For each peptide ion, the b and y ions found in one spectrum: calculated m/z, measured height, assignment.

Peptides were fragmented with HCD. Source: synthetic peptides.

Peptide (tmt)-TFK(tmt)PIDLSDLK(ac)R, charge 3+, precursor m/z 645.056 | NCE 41
175.119	71	y1
331.218	31	b1
345.224	5	y2
418.276	44	b3++
458.309	94	y3
466.802	7	b4++
478.286	20	b2
523.344	13	b5++
573.336	9	y4
580.858	100	b6++
637.400	12	b7++
660.367	17	y5
680.916	9	b8++
728.440	9	y10++
738.429	95	b9++
773.452	80	y6
794.971	6	b10++
801.974	7	y11++
835.544	4	b3
880.024	10	b11++
1001.563	4	y8
1098.615	56	y9

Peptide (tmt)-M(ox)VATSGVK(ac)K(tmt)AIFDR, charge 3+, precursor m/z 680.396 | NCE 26
175.119	100	y1
377.206	10	b1
437.214	7	y3
476.274	9	b2
489.800	4	y6++
550.298	4	y4
621.336	6	y5
624.387	5	y8++
652.898	6	y9++
696.414	17	y10++
709.926	12	b9++
745.444	10	b10++
746.938	5	y11++
782.456	15	y12++
801.986	11	b11++
831.991	21	y13++
891.481	6	b7
933.034	46	b13++

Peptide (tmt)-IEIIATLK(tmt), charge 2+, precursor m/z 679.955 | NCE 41
343.254	57	b1
376.276	42	y1
444.310	18	y6++
472.297	100	b2
489.360	20	y2
585.381	57	b3
590.407	27	y3
661.445	34	y4
698.465	35	b4
769.502	26	b5
774.529	21	y5
870.550	13	b6
887.613	10	y6
983.634	2	b7
1016.655	12	y7

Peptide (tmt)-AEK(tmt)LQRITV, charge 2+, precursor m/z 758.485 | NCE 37
219.134	6	y2
301.207	24	b1
430.250	30	b2
450.800	6	b4++
488.319	12	y4
514.829	26	b5++
543.863	23	y7++
592.879	100	b6++
608.385	6	y8++
616.378	12	y5
649.421	27	b7++
699.945	48	b8++
729.462	18	y6
787.508	14	b3
900.592	6	b4
1028.651	9	b5
1086.720	16	y7
1215.762	15	y8